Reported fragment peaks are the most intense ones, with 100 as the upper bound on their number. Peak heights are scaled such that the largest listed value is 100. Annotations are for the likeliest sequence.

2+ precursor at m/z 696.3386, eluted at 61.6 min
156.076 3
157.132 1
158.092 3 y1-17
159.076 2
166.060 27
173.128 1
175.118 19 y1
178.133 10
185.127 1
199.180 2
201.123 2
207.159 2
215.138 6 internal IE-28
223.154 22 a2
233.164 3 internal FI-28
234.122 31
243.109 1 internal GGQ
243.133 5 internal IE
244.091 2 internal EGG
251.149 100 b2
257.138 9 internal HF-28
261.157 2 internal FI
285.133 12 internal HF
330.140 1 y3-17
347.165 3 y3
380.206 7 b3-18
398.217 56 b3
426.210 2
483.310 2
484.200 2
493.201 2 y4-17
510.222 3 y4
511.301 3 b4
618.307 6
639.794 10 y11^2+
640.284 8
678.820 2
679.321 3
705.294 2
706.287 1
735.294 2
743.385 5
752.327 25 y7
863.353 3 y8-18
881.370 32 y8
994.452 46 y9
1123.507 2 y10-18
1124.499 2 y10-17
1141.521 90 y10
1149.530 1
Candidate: LHFIEGGQYGDR (99%)
PTMs: none | Molecular formula: C62H90N18O19 | Theoretical neutral mass: 1390.6630 Da | Explained intensity: 80% | Cleavages seen: 8 of 11 | Precursor neutral mass: 1390.663 Da | Residues the ladder does not order: G6-Q8, G10-D11

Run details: The digest was prepared with trypsin. Fragmentation: HCD; instrument: Q Exactive.